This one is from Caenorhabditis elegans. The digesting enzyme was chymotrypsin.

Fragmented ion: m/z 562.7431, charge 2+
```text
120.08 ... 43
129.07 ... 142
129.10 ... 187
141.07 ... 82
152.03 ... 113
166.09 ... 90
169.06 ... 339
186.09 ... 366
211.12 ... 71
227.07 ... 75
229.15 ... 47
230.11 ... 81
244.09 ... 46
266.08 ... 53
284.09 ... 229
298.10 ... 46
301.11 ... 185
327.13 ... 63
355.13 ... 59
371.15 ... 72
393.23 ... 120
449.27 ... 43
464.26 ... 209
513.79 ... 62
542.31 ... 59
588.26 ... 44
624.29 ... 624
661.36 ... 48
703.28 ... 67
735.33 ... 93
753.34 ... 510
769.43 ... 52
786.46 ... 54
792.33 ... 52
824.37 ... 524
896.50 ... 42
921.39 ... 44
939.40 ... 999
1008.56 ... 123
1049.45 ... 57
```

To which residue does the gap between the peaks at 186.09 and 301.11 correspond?
A residue mass of 115.03, that of aspartate (D), matches the observed gap of 115.02.

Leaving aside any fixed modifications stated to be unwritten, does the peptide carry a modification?
Yes, the following: carbamidomethylation on C6.

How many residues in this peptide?
The peptide is 10 residues long.

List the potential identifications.
1. GQDAEC(cam)ARAF (confidence 0.99)

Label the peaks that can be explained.
120.08 -> imm. F, 166.09 -> y1, 169.06 -> b2-NH3, 186.09 -> b2, 244.09 -> internal QD, 284.09 -> b3-NH3, 301.11 -> b3, 355.13 -> b4-NH3, 393.23 -> y3, 464.26 -> y4, 624.29 -> y5, 735.33 -> y6-H2O, 753.34 -> y6, 824.37 -> y7, 921.39 -> y8-H2O, 939.40 -> y8, 1049.45 -> y9-H2O

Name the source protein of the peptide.
Large ribosomal subunit protein uL4 (rpl-4, O02056), residues 211 to 220.

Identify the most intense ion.
The ion y8 gives the peak at m/z 939.40; it corresponds to the last 8 residues (DAECARAF), charge 1+.

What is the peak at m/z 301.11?
m/z 301.11 represents b3, namely the first 3 residues (GQD), charge 1+.

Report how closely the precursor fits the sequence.
Taking 562.7431 as the calculated m/z, the error equals 0.0 ppm.